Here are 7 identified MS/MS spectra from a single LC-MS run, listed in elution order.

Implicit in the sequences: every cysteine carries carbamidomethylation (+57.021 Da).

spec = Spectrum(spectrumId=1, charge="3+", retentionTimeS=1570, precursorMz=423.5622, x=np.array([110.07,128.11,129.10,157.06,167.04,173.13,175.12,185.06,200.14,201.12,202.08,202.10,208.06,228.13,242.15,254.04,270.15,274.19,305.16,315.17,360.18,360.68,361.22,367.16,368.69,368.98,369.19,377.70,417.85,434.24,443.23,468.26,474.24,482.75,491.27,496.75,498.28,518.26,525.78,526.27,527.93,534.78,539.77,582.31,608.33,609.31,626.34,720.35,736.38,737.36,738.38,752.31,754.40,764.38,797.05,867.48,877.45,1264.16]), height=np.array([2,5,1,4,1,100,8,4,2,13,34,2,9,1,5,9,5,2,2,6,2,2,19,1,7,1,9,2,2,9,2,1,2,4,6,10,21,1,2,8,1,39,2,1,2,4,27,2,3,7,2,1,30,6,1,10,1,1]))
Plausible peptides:
1. SLSNIQQHSVR - 99%
Calculated mass: 1267.6633 Da
Labelled peaks: [(175.12, "y1 +R"), (274.19, "y2 +V"), (361.22, "y3 +S"), (498.28, "y4 +H"), (626.34, "y5 +Q"), (754.40, "y6 +Q"), (377.70, "y6^2"), (867.48, "y7 +I"), (434.24, "y7^2"), (491.27, "y8^2 +N"), (534.78, "y9^2 +S"), (201.12, "b2 +SL"), (608.33, "y5-18"), (609.31, "y5-17"), (305.16, "y5-17^2"), (736.38, "y6-18"), (368.69, "y6-18^2"), (369.19, "y6-17^2"), (482.75, "y8-17^2"), (525.78, "y9-18^2"), (526.27, "y9-17^2"), (582.31, "y10-18^2"), (270.15, "b3-18"), (173.13, "a2"), (200.14, "int NI-28"), (202.08, "int SN"), (228.13, "int NI"), (242.15, "int IQ"), (315.17, "int LSN"), (443.23, "int SNIQ"), (110.07, "Imm-H")]

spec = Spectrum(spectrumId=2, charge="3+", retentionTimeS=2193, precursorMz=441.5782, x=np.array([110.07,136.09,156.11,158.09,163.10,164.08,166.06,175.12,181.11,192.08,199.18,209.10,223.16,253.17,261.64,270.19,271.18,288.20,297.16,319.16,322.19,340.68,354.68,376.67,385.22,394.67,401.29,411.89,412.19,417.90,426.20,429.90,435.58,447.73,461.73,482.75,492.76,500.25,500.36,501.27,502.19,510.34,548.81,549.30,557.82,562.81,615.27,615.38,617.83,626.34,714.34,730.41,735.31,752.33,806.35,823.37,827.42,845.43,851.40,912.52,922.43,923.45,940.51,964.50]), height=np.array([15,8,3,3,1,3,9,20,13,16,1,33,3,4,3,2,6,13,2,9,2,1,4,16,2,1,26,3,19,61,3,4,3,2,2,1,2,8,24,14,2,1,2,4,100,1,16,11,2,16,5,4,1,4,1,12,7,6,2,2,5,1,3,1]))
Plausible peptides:
1. AHIRDDDVIIR - 99%
Calculated mass: 1321.7102 Da
Labelled peaks: [(175.12, "y1 +R"), (288.20, "y2 +I"), (401.29, "y3 +I"), (500.36, "y4 +V"), (615.38, "y5 +D"), (730.41, "y6 +D"), (845.43, "y7 +D"), (501.27, "y8^2 +R"), (557.82, "y9^2 +I"), (626.34, "y10^2 +H"), (417.90, "y10^3"), (209.10, "b2 +AH"), (322.19, "b3 +I"), (297.16, "b5^2 +RD"), (354.68, "b6^2 +D"), (823.37, "b7 +D"), (412.19, "b7^2"), (922.43, "b8 +V"), (461.73, "b8^2"), (158.09, "y1-17"), (270.19, "y2-18"), (271.18, "y2-17"), (827.42, "y7-18"), (492.76, "y8-17^2"), (548.81, "y9-18^2"), (549.30, "y9-17^2"), (617.83, "y10-17^2"), (181.11, "a2"), (435.58, "p-18^3"), (385.22, "int IRD"), (500.25, "int IRDD"), (502.19, "int RDDD"), (110.07, "Imm-H")]

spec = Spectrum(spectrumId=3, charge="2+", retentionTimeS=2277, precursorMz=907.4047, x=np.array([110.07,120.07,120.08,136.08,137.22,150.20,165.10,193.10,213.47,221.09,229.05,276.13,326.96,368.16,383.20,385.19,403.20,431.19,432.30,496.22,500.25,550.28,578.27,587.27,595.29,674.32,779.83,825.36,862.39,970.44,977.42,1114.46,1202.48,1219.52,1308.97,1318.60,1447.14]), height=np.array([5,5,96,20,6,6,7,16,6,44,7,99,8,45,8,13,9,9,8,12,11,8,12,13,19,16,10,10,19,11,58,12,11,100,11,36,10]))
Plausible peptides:
1. GYFQVNQN(deam)STSSHLGSS - 98%
Calculated mass: 1812.7915 Da
Labelled peaks: [(500.25, "y5"), (587.27, "y6 +S"), (674.32, "y7 +S"), (862.39, "y9 +ST"), (977.42, "y10 +N(deam)"), (1219.52, "y12 +NQ"), (1318.60, "y13 +V"), (221.09, "b2 +GY"), (368.16, "b3 +F"), (496.22, "b4 +Q"), (595.29, "b5 +V"), (1202.48, "y12-17"), (578.27, "b5-17"), (193.10, "a2"), (276.13, "int FQ"), (110.07, "Imm-H"), (120.08, "Imm-F"), (136.08, "Imm-Y")]

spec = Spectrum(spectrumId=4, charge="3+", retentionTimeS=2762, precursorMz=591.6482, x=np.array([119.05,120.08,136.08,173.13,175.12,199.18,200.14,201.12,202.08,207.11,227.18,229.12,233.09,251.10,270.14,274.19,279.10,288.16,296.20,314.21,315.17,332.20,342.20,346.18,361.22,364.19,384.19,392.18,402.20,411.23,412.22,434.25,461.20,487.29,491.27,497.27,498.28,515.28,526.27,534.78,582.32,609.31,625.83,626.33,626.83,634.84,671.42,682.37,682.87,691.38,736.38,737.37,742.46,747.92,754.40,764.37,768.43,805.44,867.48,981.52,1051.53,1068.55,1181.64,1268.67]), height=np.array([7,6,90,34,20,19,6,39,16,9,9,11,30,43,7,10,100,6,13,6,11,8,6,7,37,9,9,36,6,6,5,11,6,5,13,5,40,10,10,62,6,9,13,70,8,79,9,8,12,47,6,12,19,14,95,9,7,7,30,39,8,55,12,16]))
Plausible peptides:
1. YDILSLSNIQQHSVR - 99%
Calculated mass: 1771.9217 Da
Labelled peaks: [(175.12, "y1 +R"), (274.19, "y2 +V"), (361.22, "y3 +S"), (498.28, "y4 +H"), (626.33, "y5 +Q"), (754.40, "y6 +Q"), (867.48, "y7 +I"), (434.25, "y7^2"), (981.52, "y8 +N"), (491.27, "y8^2"), (1068.55, "y9 +S"), (534.78, "y9^2"), (1181.64, "y10 +L"), (1268.67, "y11 +S"), (634.84, "y11^2"), (691.38, "y12^2 +L"), (747.92, "y13^2 +I"), (805.44, "y14^2 +D"), (279.10, "b2 +YD"), (392.18, "b3 +I"), (609.31, "y5-17"), (736.38, "y6-18"), (737.37, "y6-17"), (1051.53, "y9-17"), (526.27, "y9-17^2"), (582.32, "y10-18^2"), (625.83, "y11-18^2"), (682.37, "y12-18^2"), (682.87, "y12-17^2"), (251.10, "a2"), (364.19, "a3"), (173.13, "int LS-28"), (199.18, "int IL-28"), (201.12, "int LS"), (202.08, "int SN"), (227.18, "int IL"), (229.12, "int DI"), (270.14, "int SLS-18"), (288.16, "int SLS"), (296.20, "int ILS-18"), (314.21, "int ILS"), (315.17, "int LSN"), (342.20, "int DIL"), (402.20, "int SLSN"), (136.08, "Imm-Y")]

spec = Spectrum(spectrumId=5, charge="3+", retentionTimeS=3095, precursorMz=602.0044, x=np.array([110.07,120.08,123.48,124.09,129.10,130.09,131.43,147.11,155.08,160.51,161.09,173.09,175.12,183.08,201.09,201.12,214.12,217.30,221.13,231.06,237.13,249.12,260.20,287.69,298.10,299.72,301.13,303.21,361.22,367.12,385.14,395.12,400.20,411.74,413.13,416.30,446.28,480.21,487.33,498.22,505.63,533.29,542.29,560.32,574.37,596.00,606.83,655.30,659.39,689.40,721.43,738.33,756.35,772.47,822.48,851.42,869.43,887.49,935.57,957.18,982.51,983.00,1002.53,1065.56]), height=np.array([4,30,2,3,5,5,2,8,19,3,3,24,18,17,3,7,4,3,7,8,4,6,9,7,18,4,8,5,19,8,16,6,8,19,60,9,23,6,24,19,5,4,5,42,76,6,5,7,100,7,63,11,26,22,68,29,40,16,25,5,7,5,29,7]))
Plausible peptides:
1. TSTHVETLLTFSALKR - 99%
Calculated mass: 1802.9890 Da
Labelled peaks: [(175.12, "y1 +R"), (303.21, "y2 +K"), (416.30, "y3 +L"), (487.33, "y4 +A"), (574.37, "y5 +S"), (287.69, "y5^2"), (721.43, "y6 +F"), (361.22, "y6^2"), (822.48, "y7 +T"), (411.74, "y7^2"), (935.57, "y8 +L"), (689.40, "y12^2"), (505.63, "y13^3 +H"), (655.30, "b6"), (756.35, "b7 +T"), (869.43, "b8 +L"), (982.51, "b9 +L"), (542.29, "b10^2 +T"), (851.42, "b8-18"), (1065.56, "b10-18"), (161.09, "a2"), (596.00, "p-18^3"), (221.13, "int TF-28"), (237.13, "int HV"), (249.12, "int TF"), (110.07, "Imm-H"), (120.08, "Imm-F")]

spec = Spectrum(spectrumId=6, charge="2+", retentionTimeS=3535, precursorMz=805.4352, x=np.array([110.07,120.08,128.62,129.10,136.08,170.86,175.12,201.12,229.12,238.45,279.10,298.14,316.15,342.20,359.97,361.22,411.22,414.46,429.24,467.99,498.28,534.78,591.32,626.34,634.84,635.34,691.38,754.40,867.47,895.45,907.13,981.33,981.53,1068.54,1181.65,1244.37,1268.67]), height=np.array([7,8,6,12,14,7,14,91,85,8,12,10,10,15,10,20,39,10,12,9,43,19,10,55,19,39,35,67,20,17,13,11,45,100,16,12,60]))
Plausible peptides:
1. DILSLSNIQQHSVR - 99%
Calculated mass: 1608.8584 Da
Labelled peaks: [(175.12, "y1 +R"), (361.22, "y3 +SV"), (498.28, "y4 +H"), (626.34, "y5 +Q"), (754.40, "y6 +Q"), (867.47, "y7 +I"), (981.53, "y8 +N"), (1068.54, "y9 +S"), (534.78, "y9^2"), (1181.65, "y10 +L"), (591.32, "y10^2"), (1268.67, "y11 +S"), (634.84, "y11^2"), (691.38, "y12^2 +L"), (229.12, "b2 +DI"), (342.20, "b3 +L"), (429.24, "b4 +S"), (411.22, "b4-18"), (201.12, "a2"), (110.07, "Imm-H")]

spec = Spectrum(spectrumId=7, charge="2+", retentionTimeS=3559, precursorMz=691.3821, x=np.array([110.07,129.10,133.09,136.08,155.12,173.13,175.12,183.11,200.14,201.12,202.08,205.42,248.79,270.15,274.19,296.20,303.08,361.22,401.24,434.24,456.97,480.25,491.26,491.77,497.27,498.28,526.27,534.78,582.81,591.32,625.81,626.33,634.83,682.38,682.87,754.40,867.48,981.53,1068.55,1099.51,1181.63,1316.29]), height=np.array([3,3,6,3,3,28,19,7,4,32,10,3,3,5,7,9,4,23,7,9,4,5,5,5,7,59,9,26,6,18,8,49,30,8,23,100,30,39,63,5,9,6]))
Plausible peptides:
1. LSLSNIQQHSVR - 99%
Calculated mass: 1380.7474 Da
Labelled peaks: [(175.12, "y1 +R"), (274.19, "y2 +V"), (361.22, "y3 +S"), (498.28, "y4 +H"), (626.33, "y5 +Q"), (754.40, "y6 +Q"), (867.48, "y7 +I"), (434.24, "y7^2"), (981.53, "y8 +N"), (491.26, "y8^2"), (1068.55, "y9 +S"), (534.78, "y9^2"), (1181.63, "y10 +L"), (591.32, "y10^2"), (634.83, "y11^2 +S"), (201.12, "b2 +LS"), (401.24, "b4 +LS"), (582.81, "y10-17^2"), (183.11, "b2-18"), (296.20, "b3-18"), (497.27, "b5-18"), (173.13, "a2"), (682.38, "p-18^2"), (682.87, "p-17^2"), (202.08, "int SN"), (110.07, "Imm-H")]

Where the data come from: Source organism: Homo sapiens. Peptide fragmentation: HCD.